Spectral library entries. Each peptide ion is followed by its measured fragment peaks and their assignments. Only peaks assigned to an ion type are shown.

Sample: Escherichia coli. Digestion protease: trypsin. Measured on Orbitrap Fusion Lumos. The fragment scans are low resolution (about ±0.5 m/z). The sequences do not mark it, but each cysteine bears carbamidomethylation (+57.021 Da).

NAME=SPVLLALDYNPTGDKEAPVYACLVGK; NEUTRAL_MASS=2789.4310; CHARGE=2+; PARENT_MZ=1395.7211
157.1  1807 <a2>
185.2  3115 <b2>
204.1  1783 <y2>
266.2  2498 <b3-H2O>
284.2  10000 <b3>
303.2  1512 <y3>
369.2  3215 <a4>
379.3  1483 <b4-H2O>
397.2  8569 <b4>
416.3  1224 <y4>
482.3  1700 <a5>
492.2  1417 <b5-H2O>
510.3  4321 <b5>
553.3  848 <a6>
563.3  1903 <b6-H2O>
576.3  1486 <y5>
581.4  3088 <b6>
582.3  936 <b6 M+1>
647.3  1364 <y6>
676.3  1046 <b7-H2O>
694.4  1072 <b7>
809.4  859 <b8>
810.4  1222 <y7>
1006.5  2227 <y9>
1007.5  1072 <y9 M+1>
1059.5  890 <y10-H2O>
1077.5  1400 <y10>
1704.7  1100 <y16>
//
Posterior probability: 0.99